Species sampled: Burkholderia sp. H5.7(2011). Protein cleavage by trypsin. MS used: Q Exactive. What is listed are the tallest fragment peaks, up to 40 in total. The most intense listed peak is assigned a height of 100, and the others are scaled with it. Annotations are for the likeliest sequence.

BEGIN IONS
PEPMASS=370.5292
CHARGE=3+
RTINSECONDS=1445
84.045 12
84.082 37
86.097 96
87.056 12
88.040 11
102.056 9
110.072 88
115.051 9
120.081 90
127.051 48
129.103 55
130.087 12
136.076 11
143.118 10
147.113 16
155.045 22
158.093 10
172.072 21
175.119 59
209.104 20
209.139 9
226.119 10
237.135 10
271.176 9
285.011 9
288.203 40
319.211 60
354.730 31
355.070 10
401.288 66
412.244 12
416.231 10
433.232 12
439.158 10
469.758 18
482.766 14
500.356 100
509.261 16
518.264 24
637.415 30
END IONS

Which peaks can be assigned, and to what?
{"y1": 175.119, "y2": 288.203, "y3": 401.288, "y4": 500.356, "y5": 637.415, "y5++": 319.211, "y6++": 354.730, "y7++": 412.244, "y8++": 469.758, "b2": 172.072, "y1-NH3": 158.093, "y2-NH3": 271.176, "y9-NH3++": 518.264, "b2-NH3": 155.045, "internal AH": 209.104, "internal HV-CO": 209.139, "internal HV": 237.135, "internal DDAH": 439.158, "immonium L/I": 86.097, "immonium N": 87.056, "immonium D": 88.040, "immonium H": 110.072}

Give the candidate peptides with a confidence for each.
GNDDAHVILR
Confidence in the match: 99%

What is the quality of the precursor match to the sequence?
Error in ppm: +2.9 (calculated m/z 370.5281).

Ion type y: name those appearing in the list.
y1, y2, y3, y4, y5, y6, y7 and y8.

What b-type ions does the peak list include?
b2.